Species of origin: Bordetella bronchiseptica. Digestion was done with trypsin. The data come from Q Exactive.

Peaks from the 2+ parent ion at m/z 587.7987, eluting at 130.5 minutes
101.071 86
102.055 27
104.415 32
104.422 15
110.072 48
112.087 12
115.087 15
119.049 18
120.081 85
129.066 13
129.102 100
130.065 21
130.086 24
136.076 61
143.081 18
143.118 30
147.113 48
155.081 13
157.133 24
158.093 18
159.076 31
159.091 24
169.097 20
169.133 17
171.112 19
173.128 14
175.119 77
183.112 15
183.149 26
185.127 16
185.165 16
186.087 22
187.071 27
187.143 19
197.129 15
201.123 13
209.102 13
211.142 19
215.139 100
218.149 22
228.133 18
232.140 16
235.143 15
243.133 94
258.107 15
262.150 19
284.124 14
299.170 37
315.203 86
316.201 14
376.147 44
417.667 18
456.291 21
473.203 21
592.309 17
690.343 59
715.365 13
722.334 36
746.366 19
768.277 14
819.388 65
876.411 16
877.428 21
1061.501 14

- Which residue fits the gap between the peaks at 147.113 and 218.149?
  Here the gap is 71.036, a match for alanine (A) with its residue mass of 71.037.

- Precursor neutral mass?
  1173.583 Da [(m/z − 1.00728) × 2].

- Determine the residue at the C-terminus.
  Lysine [K].

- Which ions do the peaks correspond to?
  147.113 [y(1)], 218.149 [y(2)], 315.203 [y(3)], 690.343 [y(6)], 1061.501 [y(9)], 171.112 [b(2)], 299.170 [b(3)], 129.102 [y(1)-H2O], 130.086 [y(1)-NH3], 201.123 [y(2)-NH3], 143.118 [a(2)], 284.124 [int DPA], 376.147 [int PYD], 473.203 [int PYDP], 101.071 [Imm-Q], 136.076 [Imm-Y], 159.091 [Imm-W]

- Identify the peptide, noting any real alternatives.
  IGQWPYDPAK, 0.99

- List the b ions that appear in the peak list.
  b2 and b3.

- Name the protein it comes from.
  Glutathione-binding protein GsiB (gsiB, A0ABR4RKG1), residues 327 to 336.

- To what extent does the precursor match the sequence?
  Calculated m/z: 587.7982; error: +0.8 ppm.

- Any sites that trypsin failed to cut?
  None were missed.